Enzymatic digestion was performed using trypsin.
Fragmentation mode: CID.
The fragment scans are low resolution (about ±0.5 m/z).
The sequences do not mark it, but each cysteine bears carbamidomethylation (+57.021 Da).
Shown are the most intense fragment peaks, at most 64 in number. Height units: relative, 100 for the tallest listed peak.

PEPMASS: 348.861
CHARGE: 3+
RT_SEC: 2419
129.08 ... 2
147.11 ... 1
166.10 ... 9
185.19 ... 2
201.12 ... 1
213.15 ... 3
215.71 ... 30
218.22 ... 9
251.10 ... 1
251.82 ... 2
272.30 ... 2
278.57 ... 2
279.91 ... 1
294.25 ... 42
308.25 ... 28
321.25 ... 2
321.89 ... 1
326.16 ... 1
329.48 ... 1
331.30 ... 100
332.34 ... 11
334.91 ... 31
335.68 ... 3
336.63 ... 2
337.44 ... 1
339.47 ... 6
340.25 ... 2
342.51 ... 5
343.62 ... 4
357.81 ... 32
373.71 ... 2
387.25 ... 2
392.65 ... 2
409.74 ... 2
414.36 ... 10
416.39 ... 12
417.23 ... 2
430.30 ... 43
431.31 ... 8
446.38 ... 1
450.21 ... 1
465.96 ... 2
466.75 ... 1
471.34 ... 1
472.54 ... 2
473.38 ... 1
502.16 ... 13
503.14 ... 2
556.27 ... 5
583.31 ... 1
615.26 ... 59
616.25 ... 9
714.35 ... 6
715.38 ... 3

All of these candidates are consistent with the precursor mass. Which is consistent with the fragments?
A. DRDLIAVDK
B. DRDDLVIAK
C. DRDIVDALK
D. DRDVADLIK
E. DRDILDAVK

DRDDLVIAK, choice B. The number of matched b and y ions is 8 for A, 17 for B, 11 for C, 8 for D and 6 for E.

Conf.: 99%
Fragment matches: 218.22 (y2), 331.30 (y3), 166.10 (y3^2), 430.30 (y4), 215.71 (y4^2), 502.16 (b4), 251.82 (b4^2), 615.26 (b5), 308.25 (b5^2), 714.35 (b6), 357.81 (b6^2), 414.36 (b7^2), 431.31 (y4 iso1), 503.14 (b4 iso1), 616.25 (b5 iso1), 715.38 (b6 iso1)